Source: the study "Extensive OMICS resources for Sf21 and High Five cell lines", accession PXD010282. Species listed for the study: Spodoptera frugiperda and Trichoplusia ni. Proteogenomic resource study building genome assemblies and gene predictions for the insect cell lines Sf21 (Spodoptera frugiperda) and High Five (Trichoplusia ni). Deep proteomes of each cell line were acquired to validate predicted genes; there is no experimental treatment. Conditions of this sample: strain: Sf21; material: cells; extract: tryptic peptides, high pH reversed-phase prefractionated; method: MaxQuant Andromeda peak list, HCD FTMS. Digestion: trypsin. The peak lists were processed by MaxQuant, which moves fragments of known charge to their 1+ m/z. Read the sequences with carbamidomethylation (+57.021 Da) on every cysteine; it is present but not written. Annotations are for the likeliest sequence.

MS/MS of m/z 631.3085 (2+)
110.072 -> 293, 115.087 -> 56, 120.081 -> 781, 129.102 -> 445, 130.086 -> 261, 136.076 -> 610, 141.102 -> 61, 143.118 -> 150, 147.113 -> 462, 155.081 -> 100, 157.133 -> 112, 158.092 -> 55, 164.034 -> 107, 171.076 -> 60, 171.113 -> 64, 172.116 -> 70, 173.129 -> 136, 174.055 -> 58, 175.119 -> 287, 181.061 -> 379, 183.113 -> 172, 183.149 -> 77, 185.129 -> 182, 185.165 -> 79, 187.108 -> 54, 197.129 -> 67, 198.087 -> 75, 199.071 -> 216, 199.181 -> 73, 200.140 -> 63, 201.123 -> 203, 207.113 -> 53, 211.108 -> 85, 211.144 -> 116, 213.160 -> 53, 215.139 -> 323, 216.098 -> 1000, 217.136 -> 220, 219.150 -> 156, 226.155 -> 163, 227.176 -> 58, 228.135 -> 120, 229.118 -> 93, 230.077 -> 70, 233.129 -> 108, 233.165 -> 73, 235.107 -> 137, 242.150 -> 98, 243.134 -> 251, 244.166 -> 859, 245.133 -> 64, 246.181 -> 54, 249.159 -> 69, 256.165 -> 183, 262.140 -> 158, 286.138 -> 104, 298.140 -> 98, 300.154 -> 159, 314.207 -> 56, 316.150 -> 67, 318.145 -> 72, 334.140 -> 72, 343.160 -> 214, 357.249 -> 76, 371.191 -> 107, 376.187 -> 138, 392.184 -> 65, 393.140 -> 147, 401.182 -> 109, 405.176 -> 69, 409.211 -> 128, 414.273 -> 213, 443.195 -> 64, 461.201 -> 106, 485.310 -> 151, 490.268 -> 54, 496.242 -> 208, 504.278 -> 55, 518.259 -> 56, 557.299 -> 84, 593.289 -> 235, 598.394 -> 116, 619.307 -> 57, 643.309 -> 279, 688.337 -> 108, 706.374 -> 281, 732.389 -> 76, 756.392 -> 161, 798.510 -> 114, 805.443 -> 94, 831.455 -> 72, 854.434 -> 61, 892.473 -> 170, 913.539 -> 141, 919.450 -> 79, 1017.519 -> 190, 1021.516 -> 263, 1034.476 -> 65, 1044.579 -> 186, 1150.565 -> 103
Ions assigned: 120.081: imm F; 136.076: imm Y; 147.113: y1; 129.102: y1-H2O; 643.309: y5; 130.086: y1-NH3; 343.160: b3; 496.242: y4; 756.392: y6; 262.140: y2; 393.140: NDY internal; 409.211: y3; 228.135: b2; 211.108: b2-NH3; 919.450: y7; 1034.476: y8; 392.184: y3-NH3; 200.140: a2; 619.307: b5
Hits:
1) INDYIFSFDK (0.99)
Mods: none; Formula: C60H84N12O18; Mass error: -0.2 ppm; Bond coverage: 8 of 9; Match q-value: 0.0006; Residues the ladder does not order: I1-N2